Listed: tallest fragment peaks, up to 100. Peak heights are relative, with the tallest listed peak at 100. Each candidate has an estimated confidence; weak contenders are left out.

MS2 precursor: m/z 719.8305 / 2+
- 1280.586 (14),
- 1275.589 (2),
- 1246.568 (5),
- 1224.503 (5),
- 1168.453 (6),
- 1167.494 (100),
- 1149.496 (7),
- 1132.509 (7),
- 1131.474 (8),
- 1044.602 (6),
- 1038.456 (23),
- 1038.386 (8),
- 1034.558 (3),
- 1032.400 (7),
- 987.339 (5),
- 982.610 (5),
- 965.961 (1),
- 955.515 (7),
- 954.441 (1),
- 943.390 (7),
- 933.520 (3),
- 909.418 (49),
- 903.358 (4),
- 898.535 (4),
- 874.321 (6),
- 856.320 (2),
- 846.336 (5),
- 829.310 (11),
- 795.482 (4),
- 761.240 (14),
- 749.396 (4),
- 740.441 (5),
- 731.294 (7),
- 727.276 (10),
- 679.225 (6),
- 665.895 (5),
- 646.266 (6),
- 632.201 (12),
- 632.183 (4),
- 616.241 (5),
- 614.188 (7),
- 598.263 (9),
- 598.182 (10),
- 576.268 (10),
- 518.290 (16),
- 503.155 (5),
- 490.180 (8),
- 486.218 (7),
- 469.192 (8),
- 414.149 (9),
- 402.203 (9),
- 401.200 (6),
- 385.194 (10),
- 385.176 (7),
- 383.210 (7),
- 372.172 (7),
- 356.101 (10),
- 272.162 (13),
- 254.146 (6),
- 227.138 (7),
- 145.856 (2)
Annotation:
909.418: y7
1038.456: y8
1167.494: y9
1280.586: y10
272.162: b2
401.200: b3
903.358: b7
1032.400: b8
518.290: y4-H2O
1149.496: y9-H2O
254.146: b2-H2O
Match: [Carbamidomethyl]-TLEEDEEELFK [0.65]; alternatively another sequence or form [0.35]

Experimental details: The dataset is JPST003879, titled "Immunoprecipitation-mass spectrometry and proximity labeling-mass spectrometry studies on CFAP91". The analysed material came from Mus musculus. The sample: method: nanoLC-MS/MS, timsTOF Pro. Protease: trypsin.